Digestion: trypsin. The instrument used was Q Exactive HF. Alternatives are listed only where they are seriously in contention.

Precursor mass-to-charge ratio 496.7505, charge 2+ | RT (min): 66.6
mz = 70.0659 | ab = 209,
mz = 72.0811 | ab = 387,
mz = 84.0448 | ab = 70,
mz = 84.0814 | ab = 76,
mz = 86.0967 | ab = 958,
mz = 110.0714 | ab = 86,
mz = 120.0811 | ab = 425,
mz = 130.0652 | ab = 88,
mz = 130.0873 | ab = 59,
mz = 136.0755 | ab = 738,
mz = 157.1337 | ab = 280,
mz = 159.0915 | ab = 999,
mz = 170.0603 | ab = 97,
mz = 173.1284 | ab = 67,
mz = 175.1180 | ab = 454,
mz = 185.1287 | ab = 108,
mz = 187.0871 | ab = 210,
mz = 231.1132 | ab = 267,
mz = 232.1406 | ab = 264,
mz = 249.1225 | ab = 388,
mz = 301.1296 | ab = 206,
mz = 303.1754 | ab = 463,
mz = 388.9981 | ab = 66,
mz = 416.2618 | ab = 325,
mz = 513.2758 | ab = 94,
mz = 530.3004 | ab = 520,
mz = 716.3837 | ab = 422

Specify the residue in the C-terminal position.
Residue: arginine (R).

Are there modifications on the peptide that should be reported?
No, none to report.

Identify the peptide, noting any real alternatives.
EFWNLAGR (firm, 99%)

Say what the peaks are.
immonium E-H2O 84.0448, immonium L/I 86.0967, immonium F 120.0811, int. LA-CO 157.1337, immonium W 159.0915, y1 175.1180, int. LA 185.1287, y2 232.1406, a2 249.1225, int. WN 301.1296, y3 303.1754, y4 416.2618, y5-NH3 513.2758, y5 530.3004, y6 716.3837